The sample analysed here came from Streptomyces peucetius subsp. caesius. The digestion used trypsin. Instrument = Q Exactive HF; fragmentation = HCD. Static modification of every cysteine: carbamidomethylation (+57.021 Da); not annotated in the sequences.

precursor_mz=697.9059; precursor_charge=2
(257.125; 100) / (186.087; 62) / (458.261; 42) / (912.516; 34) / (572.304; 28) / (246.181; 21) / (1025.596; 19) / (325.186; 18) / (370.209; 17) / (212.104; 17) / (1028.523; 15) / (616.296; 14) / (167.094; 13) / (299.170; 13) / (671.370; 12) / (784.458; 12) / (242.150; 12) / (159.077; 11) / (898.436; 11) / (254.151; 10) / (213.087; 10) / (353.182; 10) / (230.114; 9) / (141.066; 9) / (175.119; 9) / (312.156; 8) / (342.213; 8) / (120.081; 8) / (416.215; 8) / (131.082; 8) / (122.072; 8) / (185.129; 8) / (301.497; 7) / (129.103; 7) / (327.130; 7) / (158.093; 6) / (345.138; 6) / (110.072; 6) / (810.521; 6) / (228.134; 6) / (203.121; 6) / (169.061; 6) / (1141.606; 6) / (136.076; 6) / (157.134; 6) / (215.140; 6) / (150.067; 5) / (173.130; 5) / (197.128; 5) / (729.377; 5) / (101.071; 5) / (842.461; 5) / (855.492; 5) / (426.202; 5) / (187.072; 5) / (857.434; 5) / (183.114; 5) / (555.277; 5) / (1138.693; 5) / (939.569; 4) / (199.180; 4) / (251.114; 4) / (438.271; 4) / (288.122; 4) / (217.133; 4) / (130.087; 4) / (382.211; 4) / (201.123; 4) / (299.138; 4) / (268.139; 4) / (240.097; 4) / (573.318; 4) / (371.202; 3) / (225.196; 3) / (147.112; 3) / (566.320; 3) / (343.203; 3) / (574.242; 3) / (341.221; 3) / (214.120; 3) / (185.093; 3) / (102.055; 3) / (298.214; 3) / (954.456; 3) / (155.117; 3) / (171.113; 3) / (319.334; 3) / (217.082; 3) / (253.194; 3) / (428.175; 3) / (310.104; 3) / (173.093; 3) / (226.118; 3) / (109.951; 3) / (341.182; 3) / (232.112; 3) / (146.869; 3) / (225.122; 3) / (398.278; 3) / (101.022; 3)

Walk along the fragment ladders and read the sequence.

The precursor appears at m/z 697.9059 with charge 2+; its neutral mass is 1393.797 Da.

y-ion series, C-terminus onward, starting at 19.018 (water plus a proton):
y1 147.112: +128.094 = K
y2 246.181: +99.069 = V
y4 458.261: +212.080 = possibly D + P (order not shown)
y5 572.304: +114.043 = N
y6 671.370: +99.066 = V
y7 784.458: +113.088 = L/I
y8 855.492: +71.034 = A
y9 912.516: +57.024 = G
y10 1025.596: +113.080 = L/I
y11 1138.693: +113.097 = L/I
From the last y ion to the whole peptide (MH+): 256.11 = possibly Q + Q

b ladder (N-terminus first), start = proton (1.007):
b2 186.087: +185.080 = possibly A + N, or G + Q (order not shown)
b3 257.125: +71.038 = A
b4 370.209: +113.084 = L/I

These singly charged ions give only part of the sequence: [gap 185.080]ALLGALVN[gap 212.080]VK. Mass does not tell L from I, so L stands for either.

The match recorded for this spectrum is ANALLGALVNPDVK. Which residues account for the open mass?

185.080 = AN (calculated 185.080)
212.080 = PD (calculated 212.080)
Its calculated mass is 1393.793 Da, and the precursor gives 1393.797.

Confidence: secure
What each peak is:
y1-H2O 129.10
y1-NH3 130.09
y1 147.11
internal AL-CO 157.13
a2 158.09
b2-NH3 169.06
internal LG 171.11
internal PD-CO 185.09
internal AL 185.13
b2 186.09
internal NP 212.10
internal PD 213.09
internal VN 214.12
b3-NH3 240.10
internal LGA 242.15
y2 246.18
b3 257.13
internal ALL 298.21
internal NAL 299.17
internal PDV 312.16
internal NPD 327.13
internal GALV 341.22
a4 342.21
b4-NH3 353.18
b4 370.21
internal VNPD 426.20
y4 458.26
y5-NH3 555.28
y5 572.30
y6 671.37
y7 784.46
y8 855.49
y9 912.52
y10 1025.60
y11 1138.69